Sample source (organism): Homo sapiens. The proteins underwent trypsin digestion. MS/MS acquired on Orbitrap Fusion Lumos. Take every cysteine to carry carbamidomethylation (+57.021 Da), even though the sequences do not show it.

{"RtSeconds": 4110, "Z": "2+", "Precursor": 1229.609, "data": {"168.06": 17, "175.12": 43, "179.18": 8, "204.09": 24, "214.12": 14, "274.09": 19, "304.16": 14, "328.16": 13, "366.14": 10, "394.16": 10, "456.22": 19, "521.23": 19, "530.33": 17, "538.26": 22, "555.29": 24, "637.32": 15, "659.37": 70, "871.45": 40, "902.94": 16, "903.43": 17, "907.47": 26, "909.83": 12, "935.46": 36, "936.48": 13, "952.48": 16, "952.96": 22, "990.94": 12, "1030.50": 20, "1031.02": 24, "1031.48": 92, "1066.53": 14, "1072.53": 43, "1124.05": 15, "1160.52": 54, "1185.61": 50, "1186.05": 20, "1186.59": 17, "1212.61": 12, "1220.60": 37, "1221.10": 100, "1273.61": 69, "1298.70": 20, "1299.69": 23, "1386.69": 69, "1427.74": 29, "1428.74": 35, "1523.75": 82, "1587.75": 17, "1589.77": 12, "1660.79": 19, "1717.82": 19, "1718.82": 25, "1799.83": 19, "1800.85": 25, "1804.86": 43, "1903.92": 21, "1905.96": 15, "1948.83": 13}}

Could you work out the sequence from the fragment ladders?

Precursor at m/z 1229.609 and 2+, hence neutral mass 2457.203 Da.

y ladder (C-terminus first), start = water + proton (19.018):
y1 175.12: +156.10 = R
y2 304.16: +129.04 = E
y4 530.33: +226.17 = tentatively L/I + L/I
y5 659.37: +129.04 = E
y7 871.45: +212.08 = possibly D + P (order not shown)
y8 1031.48: +160.03 = C(+57.02)
y9 1160.52: +129.04 = E
y10 1273.61: +113.09 = L/I
y11 1386.69: +113.08 = L/I
y12 1523.75: +137.06 = H
y13 1660.79: +137.04 = H
y14 1717.82: +57.03 = G
y15 1804.86: +87.04 = S
y16 1903.92: +99.06 = V
Last y -> MH+ (whole peptide): 554.29 = residues left unassigned

b ladder, read from the N-terminal end, beginning with a proton (1.007):
b2 214.12: +213.11 = possibly G + R, or N + V (order not shown)
b3 328.16: +114.04 = N
b? 456.22: +128.06 = possibly Q, or A + G (order not shown)
b? 555.29: +99.07 = V
b? 935.46: +380.17 = residues left unassigned
b? 1072.53: +137.07 = H
b? 1185.61: +113.08 = L/I
b? 1298.70: +113.09 = L/I
b? 1427.74: +129.04 = E
b? 1799.83: +372.09 = residues left unassigned

Sequence with mass gaps: {213.11}N{128.06}VVSGHHLLEC{212.08}E{226.17}ER. Read L as L or I.

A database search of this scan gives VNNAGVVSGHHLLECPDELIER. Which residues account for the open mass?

213.11: VN, 213.111 by calculation
128.06: AG, 128.059 by calculation
212.08: PD, 212.080 by calculation
226.17: LI, 226.168 by calculation
Peptide mass: 2457.207 Da (calculated).

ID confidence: very strong, 99%
What each peak is: y1 175.12, b2 214.12, y2 304.16, b3 328.16, b5 456.22, y4 530.33, b6-NH3 538.26, b6 555.29, b7-NH3 637.32, y5 659.37, y7 871.45, y15^2+ 902.94, a10 907.47, b10 935.46, y16^2+ 952.48, y18^2+ 1030.50, y8 1031.48, b11 1072.53, y9 1160.52, b12 1185.61, prec-H2O^2+ 1220.60, prec-NH3^2+ 1221.10, y10 1273.61, b13 1298.70, y11 1386.69, b14 1427.74, b14 iso1 1428.74, y12 1523.75, b15 1587.75, y13 1660.79, y14 1717.82, y14 iso1 1718.82, b17 1799.83, b17 iso1 1800.85, y15 1804.86, y16 1903.92